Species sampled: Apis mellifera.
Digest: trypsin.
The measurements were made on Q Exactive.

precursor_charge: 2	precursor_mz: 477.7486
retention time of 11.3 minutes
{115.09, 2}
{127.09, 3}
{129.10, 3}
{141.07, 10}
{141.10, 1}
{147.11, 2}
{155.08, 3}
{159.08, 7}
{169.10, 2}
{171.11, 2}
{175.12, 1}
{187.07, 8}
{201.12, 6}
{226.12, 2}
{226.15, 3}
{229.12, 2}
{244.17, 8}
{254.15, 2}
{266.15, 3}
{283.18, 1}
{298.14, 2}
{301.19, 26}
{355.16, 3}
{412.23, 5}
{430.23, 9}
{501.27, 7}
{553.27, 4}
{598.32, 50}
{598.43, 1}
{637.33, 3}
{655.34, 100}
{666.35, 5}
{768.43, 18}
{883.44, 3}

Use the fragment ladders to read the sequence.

The precursor, m/z 477.7486 with charge state 2+, has neutral mass 953.483 Da.

y series from the C-terminal end, starting value H2O + H+ (19.018):
y1 147.11: +128.09 = K
y2 244.17: +97.06 = P
y3 301.19: +57.02 = G
y4 430.23: +129.04 = E
y5 501.27: +71.04 = A
y6 598.32: +97.05 = P
y7 655.34: +57.02 = G
y8 768.43: +113.09 = L/I
y9 883.44: +115.01 = D
Last y ion to whole peptide (MH+): 71.05 = A

The peptide assignment is ADIGPAEGPK, for which the calculated mass is 953.482 Da. Note that the steps do not separate L from I.

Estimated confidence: 0.99
Marked peaks:
- y7, 655.34
- y6, 598.32
- y3, 301.19
- y8, 768.43
- y4, 430.23
- y2, 244.17
- b2, 187.07
- a2, 159.08
- y5, 501.27
- internal DI-CO, 201.12
- y7-H2O, 637.33
- internal GP-CO, 127.09
- internal GPAE, 355.16
- y2-H2O, 226.15
- y1-H2O, 129.10
- internal GP, 155.08
- y9, 883.44
- internal PA, 169.10
- internal IG, 171.11
- internal PAE, 298.14
- internal GPA, 226.12
- y1, 147.11
- internal DI, 229.12
- y3-H2O, 283.18
- internal PA-CO, 141.10